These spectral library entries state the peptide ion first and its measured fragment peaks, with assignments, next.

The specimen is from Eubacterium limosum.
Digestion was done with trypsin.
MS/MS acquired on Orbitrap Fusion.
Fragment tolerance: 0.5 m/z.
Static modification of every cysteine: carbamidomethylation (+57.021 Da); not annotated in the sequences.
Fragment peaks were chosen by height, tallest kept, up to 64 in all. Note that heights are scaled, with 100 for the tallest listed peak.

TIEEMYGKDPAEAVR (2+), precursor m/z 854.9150
345.27 4 = y3
455.30 3 = b4-H2O
528.32 4 = y5-NH3
531.36 5
553.35 2 = y10^2
568.33 2
631.45 2
642.28 100 = y6
643.28 23 = y6 13C
662.57 2
675.08 4
683.48 11 = y12^2
689.34 2
703.38 2
718.40 3
739.41 5
747.86 19 = y13^2
748.61 3
749.30 5 = b6-H2O
750.32 5
757.42 19 = y7
758.52 7 = y7 13C
784.36 6
788.30 3
793.53 3
795.06 4
802.01 9
802.78 12
803.73 3
804.81 5
806.33 3 = b7-H2O
819.44 9
820.21 3
820.92 3
822.90 3
828.65 5
829.48 3
832.86 6
836.84 6
837.75 4
842.56 2
844.23 3
845.86 5 = p-H2O^2
885.47 7 = y8
886.31 4 = y8 13C
942.49 17 = y9
943.51 11 = y9 13C
952.12 2
1023.73 3
1067.47 52 = b9
1068.46 21 = b9 13C
1069.52 2
1105.52 15 = y10
1106.58 6 = y10 13C
1236.47 6
1237.44 4
1241.63 2
1364.59 6 = b12
1365.66 6
1436.67 2
1494.42 3
1495.65 3
1534.61 4 = b14
1535.75 2 = b14 13C
Confidence in the match: 99%